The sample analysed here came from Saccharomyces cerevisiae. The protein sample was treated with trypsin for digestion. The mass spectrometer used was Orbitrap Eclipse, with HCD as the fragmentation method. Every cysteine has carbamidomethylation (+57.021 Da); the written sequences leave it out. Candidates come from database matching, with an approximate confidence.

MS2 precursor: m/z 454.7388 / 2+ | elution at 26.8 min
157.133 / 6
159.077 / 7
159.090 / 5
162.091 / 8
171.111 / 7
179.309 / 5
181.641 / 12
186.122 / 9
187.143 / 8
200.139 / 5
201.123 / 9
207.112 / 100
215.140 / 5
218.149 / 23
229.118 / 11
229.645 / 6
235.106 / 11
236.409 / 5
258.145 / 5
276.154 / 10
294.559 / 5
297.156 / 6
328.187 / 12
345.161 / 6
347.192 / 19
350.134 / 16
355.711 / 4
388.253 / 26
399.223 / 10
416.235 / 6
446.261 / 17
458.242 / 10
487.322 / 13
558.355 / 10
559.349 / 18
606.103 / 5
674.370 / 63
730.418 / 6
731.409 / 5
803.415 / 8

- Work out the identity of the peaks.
  m/z 276.154: y2 +EK
m/z 347.192: y3 +A
m/z 446.261: y4 +V
m/z 559.349: y5 +I
m/z 674.370: y6 +D
m/z 235.106: b2 +SF
m/z 350.134: b3 +D
m/z 258.145: y2-H2O
m/z 207.112: a2
m/z 171.111: int VA
m/z 201.123: int DI-CO
m/z 229.118: int DI
m/z 328.187: int DIV
m/z 399.223: int DIVA

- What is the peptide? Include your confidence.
  SFDIVAEK
Conf.: 0.99

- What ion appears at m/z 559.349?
  The peak at m/z 559.349 belongs to y5, i.e. the last 5 residues (IVAEK), charge 1+.

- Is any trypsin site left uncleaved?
  There are none.

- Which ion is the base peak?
  The ion observed at m/z 207.112 is a2. It represents the first 2 residues (SF), charge 1+, minus CO.